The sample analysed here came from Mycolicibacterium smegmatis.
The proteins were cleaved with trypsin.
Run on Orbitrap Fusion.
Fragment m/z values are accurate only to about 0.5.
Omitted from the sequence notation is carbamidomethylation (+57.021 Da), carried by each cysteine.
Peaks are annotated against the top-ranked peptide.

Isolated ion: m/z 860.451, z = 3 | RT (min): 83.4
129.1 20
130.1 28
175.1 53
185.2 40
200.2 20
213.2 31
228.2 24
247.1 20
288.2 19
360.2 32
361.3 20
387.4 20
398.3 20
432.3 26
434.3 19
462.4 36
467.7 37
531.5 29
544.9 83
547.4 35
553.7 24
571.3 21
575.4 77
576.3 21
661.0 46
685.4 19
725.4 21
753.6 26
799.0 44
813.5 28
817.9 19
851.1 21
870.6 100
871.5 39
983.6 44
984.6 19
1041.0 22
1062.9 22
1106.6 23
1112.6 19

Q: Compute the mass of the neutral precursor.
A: It is 2578.331 Da, since (m/z − 1.00728) × 3 gives that value.

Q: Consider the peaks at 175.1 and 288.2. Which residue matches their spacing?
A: A gap of 113.1 fits leucine or isoleucine (L/I), residue mass 113.1.

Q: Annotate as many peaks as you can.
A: y1 = 175.1, y2 = 288.2, y3 = 387.4, y5 = 571.3, y6 = 685.4, y7 = 813.5, y8 = 870.6, y9 = 983.6, y10 = 1112.6, b2 = 228.2, b4 = 462.4, b5 = 575.4, b8²⁺ = 467.7, b10 = 1106.6, b10²⁺ = 553.7, b14²⁺ = 799.0, b19²⁺ = 1041.0, b12-H2O²⁺ = 661.0, b13-H2O²⁺ = 725.4, a1 = 129.1, a2 = 200.2, a4 = 434.3, a5 = 547.4, b5 isotope = 576.3, y8 isotope = 871.5, y9 isotope = 984.6

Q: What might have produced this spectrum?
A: RAPHLPFDATMTEELGQNALVIR (confidence 99%)